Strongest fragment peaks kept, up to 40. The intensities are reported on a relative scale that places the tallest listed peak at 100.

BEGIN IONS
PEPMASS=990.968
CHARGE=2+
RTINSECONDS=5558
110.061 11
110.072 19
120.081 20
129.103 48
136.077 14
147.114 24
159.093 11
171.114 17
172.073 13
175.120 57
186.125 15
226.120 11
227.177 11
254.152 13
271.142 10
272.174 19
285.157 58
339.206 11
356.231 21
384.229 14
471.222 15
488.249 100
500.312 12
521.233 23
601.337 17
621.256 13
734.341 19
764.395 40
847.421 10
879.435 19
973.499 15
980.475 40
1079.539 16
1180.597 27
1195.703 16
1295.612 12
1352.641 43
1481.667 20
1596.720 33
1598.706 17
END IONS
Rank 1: IGNVDEGDTVTDYLPSER as its M+1 isotope (90%)
Formula: C83H130N22O34 | Calculated mass: 1978.9120 Da | Share of listed intensity explained: 63% | Measured neutral mass: 1979.921 Da (M+1 peak) | Residues the ladder does not order: I1-G2, P15-E17
What each peak is: 136.077: Y immonium | 171.114: b2 | 172.073: internal GN | 175.120: y1 | 271.142: internal GNV | 285.157: b3 | 356.231: a4 | 384.229: b4 | 471.222: y4-17 | 488.249: y4 | 601.337: y5 | 764.395: y6 | 879.435: y7 | 980.475: y8 | 1079.539: y9 | 1180.597: y10 | 1295.612: y11 | 1352.641: y12 | 1481.667: y13 | 1596.720: y14

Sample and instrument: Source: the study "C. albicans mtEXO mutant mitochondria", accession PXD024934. Species sampled: Candida albicans. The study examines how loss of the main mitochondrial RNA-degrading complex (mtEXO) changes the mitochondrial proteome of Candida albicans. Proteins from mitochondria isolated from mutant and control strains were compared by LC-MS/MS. Experimental condition: material: isolated mitochondria; extract: FASP trypsin digest. The peptides come from proteins digested with trypsin. Instrument: LTQ Orbitrap Elite (fragmentation by HCD).